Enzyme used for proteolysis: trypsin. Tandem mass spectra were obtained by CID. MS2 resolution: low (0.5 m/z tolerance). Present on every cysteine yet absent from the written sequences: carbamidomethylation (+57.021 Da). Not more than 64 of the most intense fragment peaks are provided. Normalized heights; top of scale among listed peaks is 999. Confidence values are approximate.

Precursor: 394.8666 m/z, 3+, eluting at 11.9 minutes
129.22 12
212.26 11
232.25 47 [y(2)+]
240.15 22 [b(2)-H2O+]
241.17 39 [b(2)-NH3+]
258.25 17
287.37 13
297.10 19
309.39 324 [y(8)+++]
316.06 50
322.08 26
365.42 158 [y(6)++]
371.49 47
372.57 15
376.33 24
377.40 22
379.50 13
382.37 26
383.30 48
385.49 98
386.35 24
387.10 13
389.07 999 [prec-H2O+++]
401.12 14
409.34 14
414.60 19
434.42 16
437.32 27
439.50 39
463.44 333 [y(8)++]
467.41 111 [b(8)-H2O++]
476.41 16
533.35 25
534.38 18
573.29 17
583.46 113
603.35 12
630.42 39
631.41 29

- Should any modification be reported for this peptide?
  No, none to report.

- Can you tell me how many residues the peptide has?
  10 residues in total.

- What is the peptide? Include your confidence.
  1. QEPVRPEDGR, 0.99

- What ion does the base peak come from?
  Peak m/z 389.07 -> prec-H2O+++: the whole peptide after loss of water.

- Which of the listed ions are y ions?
  y2, y6 and y8.

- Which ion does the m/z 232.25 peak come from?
  m/z 232.25 = y(2)+; the last 2 residues (GR), charge 1+.